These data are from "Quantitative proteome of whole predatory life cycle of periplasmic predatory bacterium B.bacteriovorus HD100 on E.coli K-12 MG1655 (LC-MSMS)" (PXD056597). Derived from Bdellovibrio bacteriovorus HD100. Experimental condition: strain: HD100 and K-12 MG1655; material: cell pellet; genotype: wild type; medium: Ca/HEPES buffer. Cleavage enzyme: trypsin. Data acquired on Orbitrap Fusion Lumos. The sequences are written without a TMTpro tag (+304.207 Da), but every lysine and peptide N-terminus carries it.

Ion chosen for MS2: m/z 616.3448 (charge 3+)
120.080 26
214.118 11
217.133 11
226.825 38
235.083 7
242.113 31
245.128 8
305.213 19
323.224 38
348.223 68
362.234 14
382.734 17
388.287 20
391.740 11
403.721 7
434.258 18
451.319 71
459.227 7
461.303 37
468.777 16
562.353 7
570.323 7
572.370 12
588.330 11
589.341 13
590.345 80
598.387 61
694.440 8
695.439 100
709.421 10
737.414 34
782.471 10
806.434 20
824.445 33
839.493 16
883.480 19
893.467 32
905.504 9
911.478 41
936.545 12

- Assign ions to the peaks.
  120.080,F immonium
217.133,int PF-CO
242.113,int SPG
245.128,int PF
305.213,cleaved tag
348.223,y3++
362.234,b1+
382.734,y4-H2O++
391.740,y4++
451.319,y1+
461.303,b2+
468.777,y6++
562.353,a3+
590.345,b3+
598.387,y2+
695.439,y3+
709.421,a4+
737.414,b4+
782.471,y4+
806.434,b5-H2O+
824.445,b5+
839.493,y5+
883.480,a6+
893.467,b6-H2O+
911.478,b6+
936.545,y6+

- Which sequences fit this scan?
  {"GVEFSSPGSPFK": "confident"}

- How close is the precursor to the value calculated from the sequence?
  The calculated m/z comes out at 616.3447, for an error of +0.2 ppm.

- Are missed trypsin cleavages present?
  Missed cleavages: none.

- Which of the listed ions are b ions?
  b1, b2, b3, b4, b5 and b6.